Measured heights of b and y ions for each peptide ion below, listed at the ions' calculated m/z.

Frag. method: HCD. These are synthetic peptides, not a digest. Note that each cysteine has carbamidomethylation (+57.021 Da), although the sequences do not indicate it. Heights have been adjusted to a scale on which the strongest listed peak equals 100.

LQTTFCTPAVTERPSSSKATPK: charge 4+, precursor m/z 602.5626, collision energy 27
```text
147.113 3.3 (y1+)
242.150 28.6 (b2+)
244.166 7.8 (y2+)
343.198 5.8 (b3+)
345.213 1.2 (y3+)
444.245 4.4 (b4+)
463.256 2.1 (y13+++)
519.286 61.2 (y15+++)
552.969 8.7 (y16+++)
591.314 6.0 (b5+)
594.323 12.0 (y11++)
606.312 4.8 (y17+++)
644.846 22.5 (y12++)
655.335 9.9 (y18+++)
689.018 5.1 (y19+++)
694.381 24.0 (y13++)
722.700 12.2 (y20+++)
729.899 16.1 (y14++)
751.344 4.0 (b6+)
765.386 2.1 (y21+++)
778.426 100.0 (y15++)
828.949 19.1 (y16++)
852.392 2.5 (b7+)
908.965 16.5 (y17++)
982.499 7.8 (y18++)
```

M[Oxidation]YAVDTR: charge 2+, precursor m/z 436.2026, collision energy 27
```text
175.119 3.2 (y1+)
245.635 0.4 (y4++)
276.167 100.0 (y2+)
281.153 0.3 (y5++)
311.106 24.9 (b2+)
382.143 18.9 (b3+)
391.194 21.5 (y3+)
481.212 1.4 (b4+)
490.262 32.8 (y4+)
561.299 70.8 (y5+)
596.238 2.3 (b5+)
724.362 16.1 (y6+)
```

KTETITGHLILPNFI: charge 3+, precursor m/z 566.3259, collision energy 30
```text
132.102 46.0 (y1+)
230.150 2.9 (b2+)
279.170 29.7 (y2+)
434.730 45.1 (b8++)
460.240 3.3 (b4+)
490.266 5.3 (y4+)
491.272 92.5 (b9++)
547.814 90.5 (b10++)
573.324 3.5 (b5+)
604.356 100.0 (b11++)
674.372 3.6 (b6+)
709.904 39.6 (b13++)
731.393 4.3 (b7+)
783.438 10.7 (b14++)
868.452 12.6 (b8+)
981.536 12.8 (b9+)
1094.620 27.9 (b10+)
1207.704 45.5 (b11+)
```

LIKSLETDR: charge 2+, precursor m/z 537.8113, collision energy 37
```text
175.119 26.9 (y1+)
227.175 4.2 (b2+)
290.146 1.5 (y2+)
355.270 0.6 (b3+)
391.194 10.7 (y3+)
424.727 27.1 (y7++)
442.302 2.9 (b4+)
481.269 3.4 (y8++)
520.236 10.7 (y4+)
633.320 22.9 (y5+)
720.352 100.0 (y6+)
848.447 66.1 (y7+)
900.504 0.4 (b8+)
961.531 5.0 (y8+)
```

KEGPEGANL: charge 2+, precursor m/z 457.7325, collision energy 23
```text
132.102 59.0 (y1+)
246.145 48.0 (y2+)
258.145 6.8 (b2+)
271.134 0.5 (b5++)
299.645 4.1 (b6++)
315.166 6.1 (b3+)
317.182 2.7 (y3+)
335.164 17.1 (b7++)
374.203 8.0 (y4+)
392.185 28.2 (b8++)
412.219 2.3 (b4+)
503.246 1.3 (y5+)
541.262 39.2 (b5+)
598.283 26.9 (b6+)
600.299 4.2 (y6+)
657.320 9.6 (y7+)
669.320 78.0 (b7+)
783.363 100.0 (b8+)
786.363 0.7 (y8+)
```